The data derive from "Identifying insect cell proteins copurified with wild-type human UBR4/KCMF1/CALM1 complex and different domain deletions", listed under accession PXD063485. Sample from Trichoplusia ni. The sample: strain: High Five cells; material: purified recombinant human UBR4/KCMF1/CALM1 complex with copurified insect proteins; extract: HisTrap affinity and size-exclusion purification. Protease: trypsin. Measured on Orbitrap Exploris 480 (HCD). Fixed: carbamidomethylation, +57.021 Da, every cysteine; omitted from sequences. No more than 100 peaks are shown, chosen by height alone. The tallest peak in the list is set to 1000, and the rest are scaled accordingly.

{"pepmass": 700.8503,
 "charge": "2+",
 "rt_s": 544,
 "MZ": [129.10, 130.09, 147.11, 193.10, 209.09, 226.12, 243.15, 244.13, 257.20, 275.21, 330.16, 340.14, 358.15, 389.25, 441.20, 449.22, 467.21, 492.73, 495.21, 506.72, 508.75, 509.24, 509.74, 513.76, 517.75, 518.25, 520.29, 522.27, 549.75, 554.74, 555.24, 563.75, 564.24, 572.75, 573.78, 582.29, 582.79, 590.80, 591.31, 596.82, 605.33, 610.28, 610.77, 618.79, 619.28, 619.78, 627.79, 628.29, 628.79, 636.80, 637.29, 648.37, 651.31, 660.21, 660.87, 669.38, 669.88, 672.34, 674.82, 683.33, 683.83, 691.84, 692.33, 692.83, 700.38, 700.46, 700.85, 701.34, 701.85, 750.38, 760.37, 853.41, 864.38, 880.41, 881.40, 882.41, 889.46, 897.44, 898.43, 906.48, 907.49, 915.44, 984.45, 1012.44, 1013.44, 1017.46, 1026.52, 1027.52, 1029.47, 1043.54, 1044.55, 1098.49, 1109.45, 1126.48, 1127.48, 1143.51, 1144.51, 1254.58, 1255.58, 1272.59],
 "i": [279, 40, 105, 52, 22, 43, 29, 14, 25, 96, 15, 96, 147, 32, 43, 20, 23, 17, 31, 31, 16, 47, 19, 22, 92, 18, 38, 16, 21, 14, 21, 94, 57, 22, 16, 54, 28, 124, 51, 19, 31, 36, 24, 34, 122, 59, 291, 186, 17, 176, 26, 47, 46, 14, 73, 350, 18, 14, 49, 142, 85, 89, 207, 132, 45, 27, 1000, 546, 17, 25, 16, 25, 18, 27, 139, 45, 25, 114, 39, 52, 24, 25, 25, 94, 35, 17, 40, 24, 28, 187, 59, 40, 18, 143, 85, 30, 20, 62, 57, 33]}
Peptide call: GYHHRTEMNKK
Certainty: 90%
Alternatives: nothing close
PTMs: none
Theoretical neutral mass: 1399.6779 Da
Error: +5.8 ppm
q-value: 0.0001
Species: Trichoplusia ni
What each peak is: 129.10 (y(1)-18) | 130.09 (y(1)-17) | 147.11 (y(1)) | 193.10 (a(2)) | 243.15 (internal NK) | 257.20 (y(2)-18) | 275.21 (y(2)) | 330.16 (a(3)) | 340.14 (b(3)-18) | 358.15 (b(3)) | 389.25 (y(3)) | 441.20 (b(7)^2) | 467.21 (a(4)) | 495.21 (b(4)) | 506.72 (b(8)^2) | 513.76 (y(8)-17^2) | 520.29 (y(4)) | 522.27 (y(8)^2) | 554.74 (b(9)-18^2) | 555.24 (b(9)-17^2) | 563.75 (b(9)^2) | 564.24 (b(9)^2+i) | 582.29 (y(9)-17^2) | 582.79 (y(9)-17^2+i) | 590.80 (y(9)^2) | 591.31 (y(9)^2+i) | 618.79 (b(10)-18^2) | 619.28 (b(10)-17^2) | 619.78 (b(10)-17^2+i) | 627.79 (b(10)^2) | 628.29 (b(10)^2+i) | 628.79 (b(10)^2+2i) | 651.31 (b(5)) | 672.34 (y(10)^2) | 691.84 (parent-18^2) | 692.33 (parent-17^2) | 692.83 (parent-17^2+i) | 700.85 (parent^2) | 701.34 (parent^2+i) | 701.85 (parent^2+2i) | 750.38 (y(6)) | 853.41 (a(7)) | 864.38 (b(7)-17) | 881.40 (b(7)) | 882.41 (b(7)+i) | 889.46 (y(7)-17) | 906.48 (y(7)) | 907.49 (y(7)+i) | 984.45 (a(8)) | 1012.44 (b(8)) | 1013.44 (b(8)+i) | 1026.52 (y(8)-17) | 1027.52 (y(8)-17+i) | 1043.54 (y(8)) | 1044.55 (y(8)+i) | 1098.49 (a(9)) | 1109.45 (b(9)-17) | 1126.48 (b(9)) | 1127.48 (b(9)+i) | 1254.58 (b(10)) | 1255.58 (b(10)+i)